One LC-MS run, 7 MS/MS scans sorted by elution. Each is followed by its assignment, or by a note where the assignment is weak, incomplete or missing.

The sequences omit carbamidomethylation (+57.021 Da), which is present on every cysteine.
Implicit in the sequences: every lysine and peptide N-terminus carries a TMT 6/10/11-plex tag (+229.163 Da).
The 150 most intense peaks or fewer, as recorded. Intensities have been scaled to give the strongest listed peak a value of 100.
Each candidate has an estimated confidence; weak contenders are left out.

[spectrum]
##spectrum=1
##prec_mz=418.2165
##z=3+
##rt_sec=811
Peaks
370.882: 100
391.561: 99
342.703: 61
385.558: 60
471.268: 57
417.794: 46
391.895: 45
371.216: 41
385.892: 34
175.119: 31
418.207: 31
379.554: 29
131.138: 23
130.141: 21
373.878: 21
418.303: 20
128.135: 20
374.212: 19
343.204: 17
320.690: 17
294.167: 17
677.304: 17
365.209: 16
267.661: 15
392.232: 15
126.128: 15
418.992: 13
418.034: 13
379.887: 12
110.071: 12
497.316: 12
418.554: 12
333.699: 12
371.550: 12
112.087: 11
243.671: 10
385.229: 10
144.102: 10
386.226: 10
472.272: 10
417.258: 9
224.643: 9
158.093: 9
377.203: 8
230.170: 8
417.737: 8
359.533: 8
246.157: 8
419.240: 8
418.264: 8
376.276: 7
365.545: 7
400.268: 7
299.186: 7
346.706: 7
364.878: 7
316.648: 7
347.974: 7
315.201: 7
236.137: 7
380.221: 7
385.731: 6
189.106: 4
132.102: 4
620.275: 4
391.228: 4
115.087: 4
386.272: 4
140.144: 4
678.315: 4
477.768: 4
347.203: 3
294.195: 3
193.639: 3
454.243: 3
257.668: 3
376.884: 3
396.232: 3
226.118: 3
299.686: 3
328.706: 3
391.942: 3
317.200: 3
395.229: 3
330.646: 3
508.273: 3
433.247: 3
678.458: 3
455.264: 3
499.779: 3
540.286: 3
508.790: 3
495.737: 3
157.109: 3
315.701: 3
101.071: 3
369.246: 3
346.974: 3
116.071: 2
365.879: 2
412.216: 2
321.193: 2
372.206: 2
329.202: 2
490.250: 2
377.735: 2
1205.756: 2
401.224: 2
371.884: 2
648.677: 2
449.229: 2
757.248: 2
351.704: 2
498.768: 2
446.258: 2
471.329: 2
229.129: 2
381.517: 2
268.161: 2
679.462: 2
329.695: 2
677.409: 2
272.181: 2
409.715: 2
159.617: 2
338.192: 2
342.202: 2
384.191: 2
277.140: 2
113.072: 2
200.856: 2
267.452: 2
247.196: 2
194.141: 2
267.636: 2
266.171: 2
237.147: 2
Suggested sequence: RQTS[Phospho]PQAR
How sure: moderate, 75%
Competing matches: RQT[Phospho]SPQAR - very low, 25%
The doubt is over which residue is modified.
Fragment assignments (best match):
- Q immonium, 101.071
- R-NH3 immonium, 112.087
- reporter, 126.128
- reporter, 128.135
- reporter, 130.141
- reporter, 131.138
- y1-H2O, 157.109
- y1-NH3, 158.093
- y1, 175.119
- b1(2+), 193.639
- b1(2+)+i, 194.141
- y2-NH3, 229.129
- cleaved tag, 230.170
- y4(2+), 236.137
- y2, 246.157
- b2(2+), 257.668
- b3-H2O(2+), 299.186
- b3-H2O(2+)+i, 299.686
- b4-H3PO4(2+), 342.703
- b4-H3PO4(2+)+i, 343.204
- prec-H3PO4(3+), 385.558
- prec-H3PO4(3+)+i, 385.892
- prec-H3PO4(3+)+2i, 386.226
- b1, 386.272
- b5-H3PO4(2+), 391.228
- prec-H2O(3+), 412.216
- y4-NH3, 454.243
- b6-H3PO4(2+), 455.264
- y4, 471.268
- y4+i, 472.272
- b6-NH3(2+), 495.737
- y5-H3PO4, 540.286

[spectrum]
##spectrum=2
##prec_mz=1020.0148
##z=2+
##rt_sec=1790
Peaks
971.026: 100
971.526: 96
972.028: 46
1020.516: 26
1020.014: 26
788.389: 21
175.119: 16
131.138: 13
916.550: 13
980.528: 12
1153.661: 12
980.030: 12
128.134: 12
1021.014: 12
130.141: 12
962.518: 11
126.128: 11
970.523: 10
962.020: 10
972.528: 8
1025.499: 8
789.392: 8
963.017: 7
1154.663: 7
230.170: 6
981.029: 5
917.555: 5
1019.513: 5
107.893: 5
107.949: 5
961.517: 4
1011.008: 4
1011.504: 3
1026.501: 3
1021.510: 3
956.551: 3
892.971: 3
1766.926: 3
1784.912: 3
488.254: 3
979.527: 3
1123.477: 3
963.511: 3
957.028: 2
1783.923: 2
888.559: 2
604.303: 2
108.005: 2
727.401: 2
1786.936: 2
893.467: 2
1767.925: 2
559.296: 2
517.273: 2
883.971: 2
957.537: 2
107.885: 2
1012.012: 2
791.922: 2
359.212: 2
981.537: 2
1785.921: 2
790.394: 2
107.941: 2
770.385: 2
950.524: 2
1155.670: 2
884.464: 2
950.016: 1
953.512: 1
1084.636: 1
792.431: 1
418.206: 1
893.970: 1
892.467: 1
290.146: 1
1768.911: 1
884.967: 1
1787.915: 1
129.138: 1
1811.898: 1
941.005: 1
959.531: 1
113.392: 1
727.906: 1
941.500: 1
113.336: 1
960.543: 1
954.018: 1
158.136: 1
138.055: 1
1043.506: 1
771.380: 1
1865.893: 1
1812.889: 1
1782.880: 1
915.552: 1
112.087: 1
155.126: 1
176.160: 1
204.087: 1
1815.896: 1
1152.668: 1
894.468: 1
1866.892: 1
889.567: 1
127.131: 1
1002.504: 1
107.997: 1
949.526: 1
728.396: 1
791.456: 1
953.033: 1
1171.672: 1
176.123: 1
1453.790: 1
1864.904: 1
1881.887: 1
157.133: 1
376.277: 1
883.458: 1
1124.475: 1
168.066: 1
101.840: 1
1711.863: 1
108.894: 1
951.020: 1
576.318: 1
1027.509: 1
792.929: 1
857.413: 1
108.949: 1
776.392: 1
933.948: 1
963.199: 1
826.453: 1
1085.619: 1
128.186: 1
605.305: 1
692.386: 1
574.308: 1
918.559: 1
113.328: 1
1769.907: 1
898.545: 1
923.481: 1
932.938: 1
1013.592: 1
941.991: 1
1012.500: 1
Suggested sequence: EEAKPAS[Phospho]PSSVQDR
How sure: very high, 99%
Fragment assignments:
- R-NH3 immonium, 112.087
- reporter, 126.128
- reporter, 127.131
- reporter, 128.134
- reporter, 129.138
- reporter, 130.141
- reporter, 131.138
- y1, 175.119
- y1+i, 176.123
- cleaved tag, 230.170
- y2, 290.146
- b1, 359.212
- y3, 418.206
- b2, 488.254
- y4, 517.273
- b3, 559.296
- y5, 604.303
- y5+i, 605.305
- y12-H3PO4(2+), 727.401
- y12-H3PO4(2+)+i, 727.906
- y7-H2O, 770.385
- y12(2+), 776.392
- y7, 788.389
- y7+i, 789.392
- y7+2i, 790.394
- y13-H3PO4(2+), 791.922
- y13-H3PO4(2+)+i, 792.431
- y13-H3PO4(2+)+2i, 792.929
- b12-H3PO4(2+), 826.453
- y8-H3PO4, 857.413
- b13-H3PO4(2+), 883.971
- a4, 888.559
- a4+i, 889.567
- b4-H2O, 898.545
- b4, 916.550
- b4+i, 917.555
- b4+2i, 918.559
- prec-H3PO4(2+), 971.026
- prec-H3PO4(2+)+i, 971.526
- prec-H3PO4(2+)+2i, 972.028
- prec-H3PO4(2+)+3i, 972.528
- prec-H2O(2+), 1011.008
- prec-H2O(2+)+i, 1011.504
- prec-H2O(2+)+2i, 1012.012
- b5, 1013.592
- prec(2+), 1020.014
- prec(2+)+i, 1020.516
- prec(2+)+2i, 1021.014
- prec(2+)+3i, 1021.510
- y10-H3PO4, 1025.499
- y10-H3PO4+i, 1026.501
- y10-H3PO4+2i, 1027.509
- b6, 1084.636
- y10, 1123.477
- y10+i, 1124.475
- b7-H3PO4, 1153.661
- b7-H3PO4+i, 1154.663
- b7-H3PO4+2i, 1155.670
- y12-H3PO4, 1453.790
- b13-H3PO4, 1766.926
- b13-H3PO4+i, 1767.925
- b13, 1864.904
- b13+i, 1865.893
- b13+2i, 1866.892

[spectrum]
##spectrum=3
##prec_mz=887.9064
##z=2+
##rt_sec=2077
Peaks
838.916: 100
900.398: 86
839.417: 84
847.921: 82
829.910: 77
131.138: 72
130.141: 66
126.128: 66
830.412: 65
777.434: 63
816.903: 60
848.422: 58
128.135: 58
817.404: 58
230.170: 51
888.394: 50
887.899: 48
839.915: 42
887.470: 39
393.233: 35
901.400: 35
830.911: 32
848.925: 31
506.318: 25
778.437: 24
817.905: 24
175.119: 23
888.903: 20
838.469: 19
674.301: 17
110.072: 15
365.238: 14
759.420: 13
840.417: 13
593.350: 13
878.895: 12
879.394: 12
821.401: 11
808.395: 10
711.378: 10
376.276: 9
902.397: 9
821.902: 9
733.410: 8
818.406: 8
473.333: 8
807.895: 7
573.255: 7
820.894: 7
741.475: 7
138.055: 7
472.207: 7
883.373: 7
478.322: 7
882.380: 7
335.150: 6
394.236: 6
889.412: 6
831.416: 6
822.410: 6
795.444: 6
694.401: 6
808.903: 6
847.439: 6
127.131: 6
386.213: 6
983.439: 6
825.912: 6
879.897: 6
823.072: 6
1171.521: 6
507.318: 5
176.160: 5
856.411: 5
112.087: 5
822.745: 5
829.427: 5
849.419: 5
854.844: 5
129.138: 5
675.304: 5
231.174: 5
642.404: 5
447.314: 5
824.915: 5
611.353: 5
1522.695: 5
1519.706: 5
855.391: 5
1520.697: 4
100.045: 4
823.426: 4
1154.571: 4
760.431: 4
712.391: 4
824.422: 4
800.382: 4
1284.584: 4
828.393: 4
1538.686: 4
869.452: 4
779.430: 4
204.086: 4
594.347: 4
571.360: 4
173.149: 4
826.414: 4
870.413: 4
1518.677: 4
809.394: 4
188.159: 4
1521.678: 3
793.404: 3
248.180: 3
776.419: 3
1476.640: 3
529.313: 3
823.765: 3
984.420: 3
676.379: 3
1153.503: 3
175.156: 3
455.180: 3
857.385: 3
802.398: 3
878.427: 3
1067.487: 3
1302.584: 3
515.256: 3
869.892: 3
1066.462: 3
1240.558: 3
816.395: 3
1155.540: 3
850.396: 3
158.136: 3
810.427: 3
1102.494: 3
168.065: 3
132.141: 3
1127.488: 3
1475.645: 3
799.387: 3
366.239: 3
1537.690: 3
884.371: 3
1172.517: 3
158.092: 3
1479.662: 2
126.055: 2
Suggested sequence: YLSTT[Phospho]PETTHCR
How sure: very high, 98%
Fragment assignments:
- H immonium, 110.072
- R-NH3 immonium, 112.087
- reporter, 126.128
- reporter, 127.131
- reporter, 128.135
- reporter, 129.138
- reporter, 130.141
- reporter, 131.138
- reporter+i, 132.141
- y1-NH3, 158.092
- y1, 175.119
- cleaved tag, 230.170
- cleaved tag+i, 231.174
- y2, 335.150
- a1, 365.238
- a1+i, 366.239
- b1, 393.233
- b1+i, 394.236
- y3-NH3, 455.180
- y3, 472.207
- a2, 478.322
- b2, 506.318
- b2+i, 507.318
- y4, 573.255
- b3, 593.350
- y5, 674.301
- y5+i, 675.304
- b4, 694.401
- b5-H3PO4, 777.434
- b5-H3PO4+i, 778.437
- prec-H3PO4(2+), 838.916
- prec-H3PO4(2+)+i, 839.417
- prec-H3PO4(2+)+2i, 839.915
- prec-H3PO4(2+)+3i, 840.417
- prec-H2O(2+), 878.895
- prec-H2O(2+)+i, 879.394
- prec-H2O(2+)+2i, 879.897
- y7-H2O, 882.380
- y7-NH3, 883.373
- y7-NH3+i, 884.371
- prec(2+), 887.899
- prec(2+)+i, 888.394
- prec(2+)+2i, 888.903
- prec(2+)+3i, 889.412
- y7, 900.398
- y7+i, 901.400
- y7+2i, 902.397
- y8-H3PO4, 983.439
- y10-H3PO4, 1171.521
- y10-H3PO4+i, 1172.517

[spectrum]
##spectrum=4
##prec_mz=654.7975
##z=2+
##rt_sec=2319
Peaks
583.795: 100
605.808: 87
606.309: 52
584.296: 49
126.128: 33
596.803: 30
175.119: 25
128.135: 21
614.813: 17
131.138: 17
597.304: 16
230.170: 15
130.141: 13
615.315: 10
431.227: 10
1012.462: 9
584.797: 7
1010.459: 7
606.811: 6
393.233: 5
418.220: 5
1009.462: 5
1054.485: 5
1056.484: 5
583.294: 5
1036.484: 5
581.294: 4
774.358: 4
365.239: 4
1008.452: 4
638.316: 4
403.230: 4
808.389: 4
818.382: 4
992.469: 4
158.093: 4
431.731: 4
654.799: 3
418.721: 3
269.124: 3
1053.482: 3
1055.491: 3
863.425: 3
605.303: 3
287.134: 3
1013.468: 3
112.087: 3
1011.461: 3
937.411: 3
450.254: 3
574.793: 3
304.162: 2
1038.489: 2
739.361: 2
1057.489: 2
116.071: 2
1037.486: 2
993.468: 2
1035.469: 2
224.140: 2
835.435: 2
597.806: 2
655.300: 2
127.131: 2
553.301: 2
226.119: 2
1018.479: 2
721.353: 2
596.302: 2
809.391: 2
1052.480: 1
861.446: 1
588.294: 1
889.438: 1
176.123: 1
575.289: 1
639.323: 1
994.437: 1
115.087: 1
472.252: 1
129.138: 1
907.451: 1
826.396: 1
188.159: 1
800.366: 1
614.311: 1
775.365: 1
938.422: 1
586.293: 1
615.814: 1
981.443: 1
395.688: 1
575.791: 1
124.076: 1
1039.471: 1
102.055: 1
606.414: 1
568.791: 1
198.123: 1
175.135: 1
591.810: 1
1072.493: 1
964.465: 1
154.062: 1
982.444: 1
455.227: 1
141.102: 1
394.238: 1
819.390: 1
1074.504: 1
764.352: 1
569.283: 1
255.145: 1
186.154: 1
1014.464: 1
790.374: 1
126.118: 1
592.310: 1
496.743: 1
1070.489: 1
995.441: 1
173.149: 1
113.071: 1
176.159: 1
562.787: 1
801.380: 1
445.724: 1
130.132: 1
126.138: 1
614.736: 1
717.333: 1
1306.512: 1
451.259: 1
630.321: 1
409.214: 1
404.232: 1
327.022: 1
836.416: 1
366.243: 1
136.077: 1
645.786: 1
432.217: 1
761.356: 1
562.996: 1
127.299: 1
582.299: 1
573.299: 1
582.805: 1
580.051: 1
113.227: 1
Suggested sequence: YGMGTS[Phospho]VER
How sure: high, 95%
Fragment assignments:
- E immonium, 102.055
- R-NH3 immonium, 112.087
- reporter, 126.118
- reporter, 126.128
- reporter, 127.131
- reporter, 128.135
- reporter, 129.138
- reporter, 130.132
- reporter, 130.141
- reporter, 131.138
- Y immonium, 136.077
- y1-NH3, 158.093
- y1, 175.119
- y1+i, 176.123
- cleaved tag, 230.170
- y2-NH3, 287.134
- y2, 304.162
- a1, 365.239
- a1+i, 366.243
- b1, 393.233
- b1+i, 394.238
- y3, 403.230
- y3+i, 404.232
- b2, 450.254
- b2+i, 451.259
- y4-H3PO4, 472.252
- a3, 553.301
- y5-H3PO4, 573.299
- b3, 581.294
- b3+i, 582.299
- prec-H3PO4(2+), 605.808
- prec-H3PO4(2+)+i, 606.309
- prec-H3PO4(2+)+2i, 606.811
- y6-H3PO4, 630.321
- b4, 638.316
- b4+i, 639.323
- prec-H2O(2+), 645.786
- prec(2+), 654.799
- prec(2+)+i, 655.300
- b5-H2O, 721.353
- b5, 739.361
- y7-H3PO4, 761.356
- b6-H3PO4, 808.389
- b6-H3PO4+i, 809.391
- y8-H3PO4, 818.382
- y8-H3PO4+i, 819.390
- b7-H3PO4, 907.451

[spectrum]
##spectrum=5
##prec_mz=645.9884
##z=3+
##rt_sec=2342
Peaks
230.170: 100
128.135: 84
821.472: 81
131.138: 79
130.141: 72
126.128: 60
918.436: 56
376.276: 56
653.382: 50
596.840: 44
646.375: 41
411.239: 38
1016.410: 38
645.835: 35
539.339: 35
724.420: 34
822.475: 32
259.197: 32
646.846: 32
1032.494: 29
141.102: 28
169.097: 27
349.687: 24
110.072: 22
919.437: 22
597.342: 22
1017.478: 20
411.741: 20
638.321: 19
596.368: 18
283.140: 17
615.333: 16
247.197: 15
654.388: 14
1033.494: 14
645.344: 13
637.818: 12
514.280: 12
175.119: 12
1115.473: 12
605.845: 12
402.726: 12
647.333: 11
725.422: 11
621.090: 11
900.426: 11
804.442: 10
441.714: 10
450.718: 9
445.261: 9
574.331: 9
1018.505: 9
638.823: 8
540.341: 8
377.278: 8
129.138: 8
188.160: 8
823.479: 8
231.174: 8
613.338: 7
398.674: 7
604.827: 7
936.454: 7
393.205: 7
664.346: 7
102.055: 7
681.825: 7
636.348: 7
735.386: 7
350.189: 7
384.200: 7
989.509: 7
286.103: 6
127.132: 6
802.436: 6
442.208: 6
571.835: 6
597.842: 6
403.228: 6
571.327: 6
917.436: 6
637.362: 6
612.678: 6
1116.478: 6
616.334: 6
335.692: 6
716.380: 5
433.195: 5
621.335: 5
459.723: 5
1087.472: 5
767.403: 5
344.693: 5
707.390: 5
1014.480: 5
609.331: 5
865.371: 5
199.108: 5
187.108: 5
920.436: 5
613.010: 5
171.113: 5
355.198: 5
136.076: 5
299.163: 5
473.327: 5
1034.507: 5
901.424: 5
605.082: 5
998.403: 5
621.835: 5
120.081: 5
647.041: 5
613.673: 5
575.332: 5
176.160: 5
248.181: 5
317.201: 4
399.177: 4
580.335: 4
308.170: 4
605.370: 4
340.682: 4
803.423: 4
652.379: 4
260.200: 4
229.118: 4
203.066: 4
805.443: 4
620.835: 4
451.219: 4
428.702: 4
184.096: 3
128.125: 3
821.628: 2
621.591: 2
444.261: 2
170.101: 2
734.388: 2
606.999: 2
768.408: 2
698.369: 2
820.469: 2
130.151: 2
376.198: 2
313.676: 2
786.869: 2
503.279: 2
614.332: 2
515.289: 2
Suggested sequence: SQS[Phospho]TTSDVPANYK
How sure: moderate, 75%
Competing matches: SQSTTS[Phospho]DVPANYK - very low, 10%; SQST[Phospho]TSDVPANYK - very low, 10%
The doubt is over which residue is modified.
Fragment assignments (best match):
- reporter, 126.128
- reporter, 127.132
- reporter, 128.125
- reporter, 128.135
- reporter, 129.138
- reporter, 130.141
- reporter, 131.138
- Y immonium, 136.076
- cleaved tag, 230.170
- cleaved tag+i, 231.174
- PAN internal, 283.140
- b1, 317.201
- y1, 376.276
- y1+i, 377.278
- y5-NH3(2+), 402.726
- y5-NH3(2+)+i, 403.228
- y5(2+), 411.239
- y5(2+)+i, 411.741
- b2, 445.261
- b3-H3PO4, 514.280
- y2, 539.339
- y2+i, 540.341
- b4-H3PO4, 615.333
- b4-H3PO4+i, 616.334
- y3, 653.382
- y3+i, 654.388
- y4-NH3, 707.390
- b5-H3PO4, 716.380
- y4, 724.420
- y4+i, 725.422
- y5-NH3, 804.442
- y5-NH3+i, 805.443
- y5, 821.472
- y5+i, 822.475
- y5+2i, 823.479
- b7-H3PO4, 918.436
- b7-H3PO4+i, 919.437
- b7-H3PO4+2i, 920.436
- b7-H2O, 998.403
- b7, 1016.410
- b8, 1115.473
- b8+i, 1116.478

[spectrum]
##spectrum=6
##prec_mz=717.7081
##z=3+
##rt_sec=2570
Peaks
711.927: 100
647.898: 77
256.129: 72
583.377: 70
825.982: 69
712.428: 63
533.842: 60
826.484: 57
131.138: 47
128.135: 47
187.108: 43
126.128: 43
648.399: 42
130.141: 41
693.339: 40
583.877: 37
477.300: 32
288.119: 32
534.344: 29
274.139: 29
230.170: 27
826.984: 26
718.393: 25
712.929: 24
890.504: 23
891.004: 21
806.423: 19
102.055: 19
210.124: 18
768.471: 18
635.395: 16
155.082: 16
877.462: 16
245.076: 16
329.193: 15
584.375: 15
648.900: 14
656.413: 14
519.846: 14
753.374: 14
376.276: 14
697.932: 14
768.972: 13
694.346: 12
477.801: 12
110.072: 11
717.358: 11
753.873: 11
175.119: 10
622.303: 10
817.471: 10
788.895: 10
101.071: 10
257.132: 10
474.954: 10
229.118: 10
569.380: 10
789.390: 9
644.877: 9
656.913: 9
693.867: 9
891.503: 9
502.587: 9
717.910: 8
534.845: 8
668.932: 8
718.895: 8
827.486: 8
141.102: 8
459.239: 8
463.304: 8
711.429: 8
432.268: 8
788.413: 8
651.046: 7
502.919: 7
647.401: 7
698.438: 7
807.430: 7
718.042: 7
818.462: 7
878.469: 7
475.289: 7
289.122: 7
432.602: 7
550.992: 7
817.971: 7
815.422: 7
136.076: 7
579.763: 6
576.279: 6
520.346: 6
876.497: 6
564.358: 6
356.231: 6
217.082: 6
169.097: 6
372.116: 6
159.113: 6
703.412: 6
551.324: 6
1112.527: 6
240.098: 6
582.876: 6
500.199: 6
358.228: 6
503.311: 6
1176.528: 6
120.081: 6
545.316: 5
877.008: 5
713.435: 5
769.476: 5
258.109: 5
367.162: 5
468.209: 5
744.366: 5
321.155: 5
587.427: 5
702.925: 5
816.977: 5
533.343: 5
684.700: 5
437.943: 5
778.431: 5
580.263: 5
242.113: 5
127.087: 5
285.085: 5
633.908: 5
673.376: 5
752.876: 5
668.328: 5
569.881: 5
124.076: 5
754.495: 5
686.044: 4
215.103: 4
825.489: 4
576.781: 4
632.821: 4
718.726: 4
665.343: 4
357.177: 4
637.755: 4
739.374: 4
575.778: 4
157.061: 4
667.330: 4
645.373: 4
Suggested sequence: KHTQLVEQLDESS[Phospho]V
How sure: high, 90%
Competing matches: KHTQLVEQLDES[Phospho]SV - very low, 10%
The doubt is over which residue is modified.
Fragment assignments (best match):
- Q immonium, 101.071
- E immonium, 102.055
- H immonium, 110.072
- reporter, 126.128
- reporter, 128.135
- reporter, 130.141
- reporter, 131.138
- y2-H3PO4, 187.108
- ES internal, 217.082
- VE internal, 229.118
- cleaved tag, 230.170
- EQ-H2O internal, 240.098
- DE internal, 245.076
- EQ internal, 258.109
- y3-H3PO4, 274.139
- y2, 285.085
- VEQ internal, 357.177
- y3, 372.116
- b4(2+), 477.300
- b4(2+)+i, 477.801
- b5(2+), 533.842
- b5(2+)+i, 534.344
- b5(2+)+2i, 534.845
- b6(2+), 583.377
- b6(2+)+i, 583.877
- b6(2+)+2i, 584.375
- b1, 587.427
- b7(2+), 647.898
- b7(2+)+i, 648.399
- b7(2+)+2i, 648.900
- b8-H2O(2+), 702.925
- b8-NH3(2+), 703.412
- b8(2+), 711.927
- b8(2+)+i, 712.428
- b8(2+)+2i, 712.929
- b8(2+)+3i, 713.435
- b9(2+), 768.471
- b9(2+)+i, 768.972
- b9(2+)+2i, 769.476
- b10-H2O(2+), 816.977
- b10-NH3(2+), 817.471
- b10-NH3(2+)+i, 817.971
- b10(2+), 825.982
- b10(2+)+i, 826.484
- b10(2+)+2i, 826.984
- b10(2+)+3i, 827.486
- b11(2+), 890.504
- b11(2+)+i, 891.004
- b11(2+)+2i, 891.503

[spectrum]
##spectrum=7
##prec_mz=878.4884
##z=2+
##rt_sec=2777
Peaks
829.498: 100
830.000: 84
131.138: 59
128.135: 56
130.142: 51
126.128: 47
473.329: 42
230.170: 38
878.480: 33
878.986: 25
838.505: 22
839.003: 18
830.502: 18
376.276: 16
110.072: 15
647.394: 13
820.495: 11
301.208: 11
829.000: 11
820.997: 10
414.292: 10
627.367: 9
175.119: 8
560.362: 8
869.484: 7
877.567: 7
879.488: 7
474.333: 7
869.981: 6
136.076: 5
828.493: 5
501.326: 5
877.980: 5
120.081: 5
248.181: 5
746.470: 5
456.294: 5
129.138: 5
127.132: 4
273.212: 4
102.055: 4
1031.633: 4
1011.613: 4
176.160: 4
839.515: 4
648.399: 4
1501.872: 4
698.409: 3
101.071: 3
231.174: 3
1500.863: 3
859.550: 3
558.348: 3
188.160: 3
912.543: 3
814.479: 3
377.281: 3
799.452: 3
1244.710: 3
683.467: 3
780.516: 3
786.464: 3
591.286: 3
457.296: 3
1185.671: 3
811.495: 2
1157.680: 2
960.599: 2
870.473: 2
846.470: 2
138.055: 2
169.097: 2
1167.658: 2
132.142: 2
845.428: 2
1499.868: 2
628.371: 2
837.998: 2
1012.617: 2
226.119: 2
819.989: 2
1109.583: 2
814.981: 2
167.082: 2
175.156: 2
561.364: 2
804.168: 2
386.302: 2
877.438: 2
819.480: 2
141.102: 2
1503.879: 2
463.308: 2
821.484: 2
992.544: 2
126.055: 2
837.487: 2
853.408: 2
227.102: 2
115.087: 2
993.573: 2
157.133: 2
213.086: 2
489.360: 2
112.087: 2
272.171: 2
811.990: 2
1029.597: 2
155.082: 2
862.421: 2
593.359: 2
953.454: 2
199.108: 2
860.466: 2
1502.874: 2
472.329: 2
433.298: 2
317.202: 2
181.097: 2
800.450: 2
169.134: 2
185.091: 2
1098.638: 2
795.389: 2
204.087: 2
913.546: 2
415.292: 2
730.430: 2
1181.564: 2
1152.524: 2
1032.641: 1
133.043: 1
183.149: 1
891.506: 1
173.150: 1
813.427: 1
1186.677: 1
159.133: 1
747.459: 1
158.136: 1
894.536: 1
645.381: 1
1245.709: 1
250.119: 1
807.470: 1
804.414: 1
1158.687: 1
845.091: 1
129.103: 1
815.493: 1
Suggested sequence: ALSGS[Phospho]ATLVSSPK
How sure: very high, 99%
Fragment assignments:
- reporter, 126.128
- reporter, 127.132
- reporter, 128.135
- reporter, 129.138
- reporter, 130.142
- reporter, 131.138
- reporter+i, 132.142
- SP-H2O internal, 167.082
- SP internal, 185.091
- cleaved tag, 230.170
- cleaved tag+i, 231.174
- a1, 273.212
- b1, 301.208
- y1, 376.276
- y1+i, 377.281
- b2, 414.292
- b2+i, 415.292
- y2, 473.329
- y2+i, 474.333
- b3, 501.326
- b4, 558.348
- y3, 560.362
- y3+i, 561.364
- b5-H3PO4, 627.367
- b5-H3PO4+i, 628.371
- y4, 647.394
- y4+i, 648.399
- b6-H3PO4, 698.409
- y5, 746.470
- b7-H3PO4, 799.452
- b7-H3PO4+i, 800.450
- prec-H3PO4(2+), 829.498
- prec-H3PO4(2+)+i, 830.000
- prec-H3PO4(2+)+2i, 830.502
- y6, 859.550
- prec-H2O(2+), 869.484
- prec-H2O(2+)+i, 869.981
- b8-H3PO4, 912.543
- b8-H3PO4+i, 913.546
- y7, 960.599
- b9-H3PO4, 1011.613
- b9-H3PO4+i, 1012.617
- y8, 1031.633
- y8+i, 1032.641
- b10-H3PO4, 1098.638
- b9, 1109.583
- y10-H3PO4, 1157.680
- y10-H3PO4+i, 1158.687
- b11-H3PO4, 1185.671
- b11-H3PO4+i, 1186.677
- y11-H3PO4, 1244.710
- y11-H3PO4+i, 1245.709

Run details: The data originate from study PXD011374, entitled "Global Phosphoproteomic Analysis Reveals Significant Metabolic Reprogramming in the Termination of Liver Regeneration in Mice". The sample comes from Mus musculus. The sample: material: liver; extract: phosphopeptides (IMAC enrichment). The protein sample was treated with trypsin for digestion. MS2 spectra: HCD, acquired on Q Exactive Plus.